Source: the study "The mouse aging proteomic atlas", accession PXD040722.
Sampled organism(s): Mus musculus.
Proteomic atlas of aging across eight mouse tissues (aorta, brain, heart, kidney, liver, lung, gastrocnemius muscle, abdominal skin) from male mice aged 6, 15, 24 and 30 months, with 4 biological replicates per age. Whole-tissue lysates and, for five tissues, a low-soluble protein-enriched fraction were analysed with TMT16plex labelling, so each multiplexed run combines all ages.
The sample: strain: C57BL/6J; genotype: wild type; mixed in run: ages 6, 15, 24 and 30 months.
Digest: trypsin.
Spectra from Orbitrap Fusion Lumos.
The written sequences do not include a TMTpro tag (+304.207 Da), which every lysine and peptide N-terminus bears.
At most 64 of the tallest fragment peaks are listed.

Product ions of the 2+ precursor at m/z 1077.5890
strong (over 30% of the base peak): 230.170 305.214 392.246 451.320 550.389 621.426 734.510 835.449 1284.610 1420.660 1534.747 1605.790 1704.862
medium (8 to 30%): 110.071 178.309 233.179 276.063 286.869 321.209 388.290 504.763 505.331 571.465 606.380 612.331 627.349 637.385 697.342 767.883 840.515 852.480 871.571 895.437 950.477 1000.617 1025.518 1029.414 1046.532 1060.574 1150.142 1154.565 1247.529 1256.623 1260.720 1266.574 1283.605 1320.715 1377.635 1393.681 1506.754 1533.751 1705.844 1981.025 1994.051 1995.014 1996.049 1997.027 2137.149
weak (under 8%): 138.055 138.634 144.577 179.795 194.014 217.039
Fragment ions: 451.320 is y1 +K | 550.389 is y2 +V | 621.426 is y3 +A | 734.510 is y4 +L | 871.571 is y5 +H | 1000.617 is y6 +E | 392.246 is b1 +S | 505.331 is b2 +L | 606.380 is b3 +T | 835.449 is b5 +ND | 1025.518 is b6 +W[+3.9949] | 1154.565 is b7 +E | 1283.605 is b8 +E | 1420.660 is b9 +H | 1533.751 is b10 +L | 1266.574 is b8-NH3 | 110.071 is immonium H | 305.214 is tag ion
Proposed peptide: SLTNDW[+3.9949]EEHLAVK (90%)
Mods: oxidation to kynurenine on W6
Calculated monoisotopic mass: 2153.1614 Da
Precursor error: +1.0 ppm
Intensity explained: 44%
Cleavages seen: 11 of 12
Order taken from the database: N4-D5